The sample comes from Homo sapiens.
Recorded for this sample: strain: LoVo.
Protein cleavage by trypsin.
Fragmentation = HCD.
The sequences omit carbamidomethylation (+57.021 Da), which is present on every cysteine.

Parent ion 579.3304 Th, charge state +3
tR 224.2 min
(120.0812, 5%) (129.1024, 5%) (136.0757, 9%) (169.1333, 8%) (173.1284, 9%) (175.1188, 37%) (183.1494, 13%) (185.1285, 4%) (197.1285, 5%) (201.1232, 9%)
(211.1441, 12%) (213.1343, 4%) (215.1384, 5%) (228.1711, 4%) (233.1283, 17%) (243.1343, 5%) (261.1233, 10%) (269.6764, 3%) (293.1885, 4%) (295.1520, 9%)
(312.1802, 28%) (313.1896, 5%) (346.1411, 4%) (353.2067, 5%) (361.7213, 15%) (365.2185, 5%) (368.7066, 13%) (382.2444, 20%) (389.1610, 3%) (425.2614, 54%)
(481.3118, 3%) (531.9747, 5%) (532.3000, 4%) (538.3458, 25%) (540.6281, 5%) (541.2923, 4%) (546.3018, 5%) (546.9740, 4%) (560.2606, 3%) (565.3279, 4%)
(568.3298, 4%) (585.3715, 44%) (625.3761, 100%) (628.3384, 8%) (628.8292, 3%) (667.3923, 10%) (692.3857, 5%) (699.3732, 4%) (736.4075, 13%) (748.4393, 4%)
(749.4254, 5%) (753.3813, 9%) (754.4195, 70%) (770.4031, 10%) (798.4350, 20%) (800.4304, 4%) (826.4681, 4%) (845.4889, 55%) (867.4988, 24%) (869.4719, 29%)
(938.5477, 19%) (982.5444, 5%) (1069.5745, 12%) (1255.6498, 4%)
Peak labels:
m/z 175.1188: y1+ +R
m/z 312.1802: y2+ +H
m/z 425.2614: y3+ +L
m/z 213.1343: y3++
m/z 538.3458: y4+ +I
m/z 269.6764: y4++
m/z 625.3761: y5+ +S
m/z 313.1896: y5++
m/z 754.4195: y6+ +E
m/z 867.4988: y7+ +L
m/z 938.5477: y8+ +A
m/z 1069.5745: y9+ +M
m/z 1255.6498: y10+ +W
m/z 628.3384: y10++
m/z 692.3857: y11++ +K
m/z 481.3118: b4+
m/z 667.3923: b5+ +W
m/z 798.4350: b6+ +M
m/z 869.4719: b7+ +A
m/z 982.5444: b8+ +L
m/z 295.1520: y2-NH3+
m/z 736.4075: y6-H2O+
m/z 368.7066: y6-H2O++
m/z 173.1284: int SI-CO
m/z 183.1494: int PI-CO
m/z 185.1285: int AL
m/z 201.1232: int SI
m/z 211.1441: int PI
m/z 215.1384: int LE-CO
m/z 243.1343: int LE
m/z 389.1610: int WMA
Candidates:
1. [Carbamyl]-VPIKWMALESILHR	firm, 99%
Mods: carbamylation on the N-terminus
Monoisotopic mass: 1734.9603 Da
Precursor error: +5.2 ppm
Explained intensity: 65%
Bond coverage: 11 of 13
Protein: Epidermal growth factor receptor (EGFR, P00533)
Organism: Homo sapiens
Stretches of unproven order: V1-I3